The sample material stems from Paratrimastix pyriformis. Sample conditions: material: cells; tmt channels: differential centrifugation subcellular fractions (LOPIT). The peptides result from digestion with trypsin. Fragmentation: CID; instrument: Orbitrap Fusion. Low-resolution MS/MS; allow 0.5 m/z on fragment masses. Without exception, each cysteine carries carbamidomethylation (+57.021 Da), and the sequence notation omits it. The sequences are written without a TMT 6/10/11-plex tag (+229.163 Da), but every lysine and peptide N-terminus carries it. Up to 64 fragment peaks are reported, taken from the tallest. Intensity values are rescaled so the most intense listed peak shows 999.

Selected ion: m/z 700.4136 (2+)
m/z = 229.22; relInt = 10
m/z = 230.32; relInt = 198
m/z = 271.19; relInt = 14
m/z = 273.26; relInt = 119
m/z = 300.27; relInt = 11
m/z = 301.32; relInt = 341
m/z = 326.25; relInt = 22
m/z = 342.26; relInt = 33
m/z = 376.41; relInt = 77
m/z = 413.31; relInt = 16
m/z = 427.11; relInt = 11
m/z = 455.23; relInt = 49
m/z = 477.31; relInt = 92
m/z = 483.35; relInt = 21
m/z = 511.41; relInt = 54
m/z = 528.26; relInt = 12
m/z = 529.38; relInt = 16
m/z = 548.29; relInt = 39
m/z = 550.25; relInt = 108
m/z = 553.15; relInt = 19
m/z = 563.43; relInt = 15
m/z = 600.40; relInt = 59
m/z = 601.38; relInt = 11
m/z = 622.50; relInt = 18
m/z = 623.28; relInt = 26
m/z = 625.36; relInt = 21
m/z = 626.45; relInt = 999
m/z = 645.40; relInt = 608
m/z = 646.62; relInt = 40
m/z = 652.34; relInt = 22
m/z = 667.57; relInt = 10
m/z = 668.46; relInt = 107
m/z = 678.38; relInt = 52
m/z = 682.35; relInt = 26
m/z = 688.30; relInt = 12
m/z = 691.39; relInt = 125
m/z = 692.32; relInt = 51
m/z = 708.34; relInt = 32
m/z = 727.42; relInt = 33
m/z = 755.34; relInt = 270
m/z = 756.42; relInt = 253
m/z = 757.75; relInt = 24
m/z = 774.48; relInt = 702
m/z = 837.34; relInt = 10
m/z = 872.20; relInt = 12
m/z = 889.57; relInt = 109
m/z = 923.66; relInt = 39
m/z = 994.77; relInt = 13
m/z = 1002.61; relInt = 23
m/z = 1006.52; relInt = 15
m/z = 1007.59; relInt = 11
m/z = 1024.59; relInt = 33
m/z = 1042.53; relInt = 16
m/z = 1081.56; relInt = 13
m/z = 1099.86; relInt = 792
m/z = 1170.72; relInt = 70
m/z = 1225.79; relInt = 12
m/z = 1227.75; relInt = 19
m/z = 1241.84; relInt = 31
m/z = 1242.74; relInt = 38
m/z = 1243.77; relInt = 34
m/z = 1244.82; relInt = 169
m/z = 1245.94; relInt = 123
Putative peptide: APLDEPATK, near certain, 99%
Molecular formula: C57[13C]8H108N12[15N]2O19 | Error: +0.2 ppm | Explained intensity: 72% | Backbone bonds with an ion: 8 of 8 | Protein: Ribosomal RNA-processing protein 43 (PAPYR_3458, A0ABQ8UUM0) | Residues: 94-102 | Organism: Paratrimastix pyriformis | Precursor neutral mass: 1398.813 Da | Residues whose order the peaks leave open: none
Labelled peaks: 376.41 y1, 477.31 y2, 548.29 y3, 645.40 y4, 774.48 y5, 889.57 y6, 1002.61 y7, 1099.86 y8, 550.25 y8++, 301.32 b1, 511.41 b3, 626.45 b4, 755.34 b5, 923.66 b7, 1024.59 b8, 273.26 a1, 483.35 a3, 727.42 a5, 691.39 p-H2O++